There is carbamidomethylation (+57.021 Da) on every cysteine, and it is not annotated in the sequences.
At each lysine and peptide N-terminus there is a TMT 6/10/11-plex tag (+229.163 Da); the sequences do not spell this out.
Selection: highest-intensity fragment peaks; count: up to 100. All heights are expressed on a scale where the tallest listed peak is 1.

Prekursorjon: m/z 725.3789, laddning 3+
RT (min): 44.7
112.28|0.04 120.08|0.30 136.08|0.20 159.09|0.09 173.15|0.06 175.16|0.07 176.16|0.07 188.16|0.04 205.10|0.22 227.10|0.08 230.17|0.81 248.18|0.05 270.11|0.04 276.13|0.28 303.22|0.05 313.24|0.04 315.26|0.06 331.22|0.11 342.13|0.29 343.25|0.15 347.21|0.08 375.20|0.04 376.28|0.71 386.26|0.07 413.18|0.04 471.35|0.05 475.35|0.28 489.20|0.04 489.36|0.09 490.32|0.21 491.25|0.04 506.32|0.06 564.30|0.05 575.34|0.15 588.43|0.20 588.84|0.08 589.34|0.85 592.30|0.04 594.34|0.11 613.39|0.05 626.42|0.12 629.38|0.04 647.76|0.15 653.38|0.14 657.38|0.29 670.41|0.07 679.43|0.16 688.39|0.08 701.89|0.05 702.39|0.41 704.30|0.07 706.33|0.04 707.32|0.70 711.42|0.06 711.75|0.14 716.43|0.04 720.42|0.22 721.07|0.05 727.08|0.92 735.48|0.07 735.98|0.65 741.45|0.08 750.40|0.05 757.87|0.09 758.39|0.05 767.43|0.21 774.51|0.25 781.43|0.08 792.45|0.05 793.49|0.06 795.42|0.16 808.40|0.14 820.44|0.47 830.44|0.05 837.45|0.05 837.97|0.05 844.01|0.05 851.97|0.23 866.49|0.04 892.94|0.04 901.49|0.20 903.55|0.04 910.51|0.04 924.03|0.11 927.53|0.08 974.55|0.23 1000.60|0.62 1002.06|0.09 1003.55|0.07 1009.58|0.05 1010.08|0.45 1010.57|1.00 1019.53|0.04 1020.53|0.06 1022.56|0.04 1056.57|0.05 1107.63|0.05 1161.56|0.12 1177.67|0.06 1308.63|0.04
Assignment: IANEYPEDFVNYNK
Match probability: 99%
Mods: only the fixed ones | Formula: C94[13C]8H150N20[15N]2O30 | Precursor mass error: +2.4 ppm | Explained intensity: 24% | Bond coverage: 9 of 13 | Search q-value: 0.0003 | From protein: Inactive phospholipase C-like protein 1 (Plcl1, Q62688) | Protein positions: 624-637 | Taxon: Rattus norvegicus
Fragment annotation: 376.28 (y1), 490.32 (y2), 653.38 (y3), 767.43 (y4), 866.49 (y5), 343.25 (b1), 657.38 (b4), 820.44 (b5), 1161.56 (b8), 1308.63 (b9), 750.40 (y4-NH3), 315.26 (a1), 629.38 (a4), 792.45 (a5), 120.08 (immonium F), 136.08 (immonium Y), 230.17 (tag ion)

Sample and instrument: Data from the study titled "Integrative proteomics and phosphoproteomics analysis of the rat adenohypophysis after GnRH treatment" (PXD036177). Material from Rattus norvegicus was analysed. Recorded for this sample: material: adenohypophysis; multiplexed conditions: negative control and GnRH (gonadorelin) treated. Protease used: trypsin. Acquisition details: instrument Q Exactive HF, fragmentation HCD.